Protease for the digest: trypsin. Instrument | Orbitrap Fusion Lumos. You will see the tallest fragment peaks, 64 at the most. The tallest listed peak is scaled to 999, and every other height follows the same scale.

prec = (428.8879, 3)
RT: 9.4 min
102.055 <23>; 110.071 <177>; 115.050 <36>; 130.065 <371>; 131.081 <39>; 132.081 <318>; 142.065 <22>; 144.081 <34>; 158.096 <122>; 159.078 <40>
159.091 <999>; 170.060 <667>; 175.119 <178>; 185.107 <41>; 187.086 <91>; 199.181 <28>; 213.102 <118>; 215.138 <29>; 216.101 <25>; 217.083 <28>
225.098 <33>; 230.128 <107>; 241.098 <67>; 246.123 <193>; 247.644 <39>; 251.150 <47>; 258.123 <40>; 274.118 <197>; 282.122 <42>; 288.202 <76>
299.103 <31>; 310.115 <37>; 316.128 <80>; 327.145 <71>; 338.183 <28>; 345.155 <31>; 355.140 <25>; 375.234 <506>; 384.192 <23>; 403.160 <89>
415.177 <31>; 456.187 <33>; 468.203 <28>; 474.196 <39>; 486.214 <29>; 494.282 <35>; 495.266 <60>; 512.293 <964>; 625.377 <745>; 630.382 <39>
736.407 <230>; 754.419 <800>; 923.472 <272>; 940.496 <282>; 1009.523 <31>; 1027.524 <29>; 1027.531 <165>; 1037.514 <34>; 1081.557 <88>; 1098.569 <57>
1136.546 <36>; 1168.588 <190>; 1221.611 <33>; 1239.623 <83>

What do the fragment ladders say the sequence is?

The precursor sits at m/z 428.8879 with charge 3+, so the neutral mass is 1283.642 Da.

The y ions, taken from the C-terminus, build up from water plus a proton (19.018):
y1 175.119: +156.101 = R
y2 288.202: +113.083 = L/I
y3 375.234: +87.032 = S
y4 512.293: +137.059 = H
y5 625.377: +113.084 = L/I
y6 754.419: +129.042 = E
y7 940.496: +186.077 = W
y8 1027.531: +87.035 = S
y9 1098.569: +71.038 = A
Beyond the last y ion, up to the whole peptide (MH+): 186.08 = W

b series, read from the N-terminus, beginning at a proton (1.007):
b2 258.123: +257.116 = a gap that may be A + W, or E + Q (this step gives no order)
b3 345.155: +87.032 = S

Match: WASWELHSLR, calculated mass 1283.641 Da. Telling L from I takes more than these masses.

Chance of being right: 99%
Marked peaks: 102.055 immonium E, 110.071 immonium H, 131.081 internal AS-28, 159.078 internal AS, 159.091 immonium W, 175.119 y1, 225.098 internal HS, 230.128 a2, 246.123 internal SW-28, 247.644 y4-18^2+, 251.150 internal LH, 258.123 b2, 274.118 internal SW, 288.202 y2, 316.128 internal WE, 327.145 b3-18, 338.183 internal LHS, 345.155 b3, 375.234 y3, 403.160 internal SWE, 474.196 internal ASWE, 494.282 y4-18, 495.266 y4-17, 512.293 y4, 625.377 y5, 736.407 y6-18, 754.419 y6, 923.472 y7-17, 940.496 y7, 1009.523 y8-18, 1027.531 y8, 1098.569 y9